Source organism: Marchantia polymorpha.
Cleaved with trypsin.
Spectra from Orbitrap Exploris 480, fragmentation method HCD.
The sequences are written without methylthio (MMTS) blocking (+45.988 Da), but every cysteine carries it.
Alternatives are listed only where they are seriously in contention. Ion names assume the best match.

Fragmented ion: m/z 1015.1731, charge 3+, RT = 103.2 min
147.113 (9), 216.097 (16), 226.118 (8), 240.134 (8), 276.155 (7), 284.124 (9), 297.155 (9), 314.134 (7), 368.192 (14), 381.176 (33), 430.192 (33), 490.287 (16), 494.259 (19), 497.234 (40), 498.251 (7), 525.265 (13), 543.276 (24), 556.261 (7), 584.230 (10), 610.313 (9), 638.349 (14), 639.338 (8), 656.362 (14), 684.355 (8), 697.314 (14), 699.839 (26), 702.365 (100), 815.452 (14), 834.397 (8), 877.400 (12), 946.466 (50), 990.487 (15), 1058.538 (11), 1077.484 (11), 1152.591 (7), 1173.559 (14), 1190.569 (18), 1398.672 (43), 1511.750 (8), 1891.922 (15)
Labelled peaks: 702.365 y6+, 946.466 y17++, 1398.672 y12+, 497.234 internal-PAAQE, 381.176 internal-PPAD, 430.192 b4+, 699.839 y12++, 543.276 b5+, 494.259 internal-PPADL, 490.287 y4+, 216.097 b2+, 1891.922 y17+, 815.452 y7+, 656.362 b6+, 697.314 internal-PQDNEI, 368.192 internal-PAAQ, 638.349 b6-H2O+, 1173.559 y10+, 525.265 b5-H2O+, 1058.538 y9+, 584.230 internal-PQDNE, 284.124 internal-PAD, 147.113 y1+, 297.155 b3-H2O+, 240.134 internal-PAA, 1511.750 y13+, 639.338 b6-NH3+, 226.118 internal-PQ, 684.355 y6-H2O+, 276.155 y2+, 556.261 internal-PDTLE, 314.134 internal-PDT, 1152.591 b11+
Interpretation: NTVDILPAAQEPPADLPQDNEIPDTLEK
Confidence: 99%
Molecular formula: C132H211N33O49
Precursor error: -1.9 ppm
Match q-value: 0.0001